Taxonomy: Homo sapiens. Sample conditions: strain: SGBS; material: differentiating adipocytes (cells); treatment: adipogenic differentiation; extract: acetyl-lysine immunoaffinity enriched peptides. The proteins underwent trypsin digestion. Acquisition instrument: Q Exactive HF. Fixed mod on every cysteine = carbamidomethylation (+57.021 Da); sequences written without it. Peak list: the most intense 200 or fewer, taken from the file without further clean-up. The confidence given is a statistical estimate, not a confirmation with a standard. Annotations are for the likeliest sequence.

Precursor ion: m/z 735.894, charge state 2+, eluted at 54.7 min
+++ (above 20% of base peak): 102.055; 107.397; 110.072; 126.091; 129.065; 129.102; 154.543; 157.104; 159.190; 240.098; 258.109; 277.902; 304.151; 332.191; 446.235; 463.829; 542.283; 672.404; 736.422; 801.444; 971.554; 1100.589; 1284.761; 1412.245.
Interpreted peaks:
m/z 332.191: y3
m/z 446.235: y4
m/z 672.404: y6
m/z 801.444: y7
m/z 971.554: y8
m/z 1100.589: y9
m/z 258.109: b2
m/z 129.102: y1-H2O
m/z 542.283: y5-NH3
m/z 240.098: b2-H2O
m/z 102.055: a1
m/z 126.091: immonium K(ac)-NH3
Possible peptides:
  EQLEK[Acetyl]ELLNGQK	99%
Molecular formula: C63H107N17O23
Theoretical neutral mass: 1469.7726 Da
Bond coverage: 7 of 11
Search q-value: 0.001
Protein match: Glycerol-3-phosphate dehydrogenase [NAD(+)], cytoplasmic (GPD1, P21695)
Protein positions: 285-296
Species: Homo sapiens
Precursor neutral mass: 1469.773 Da
Termini: one end was not made by the enzyme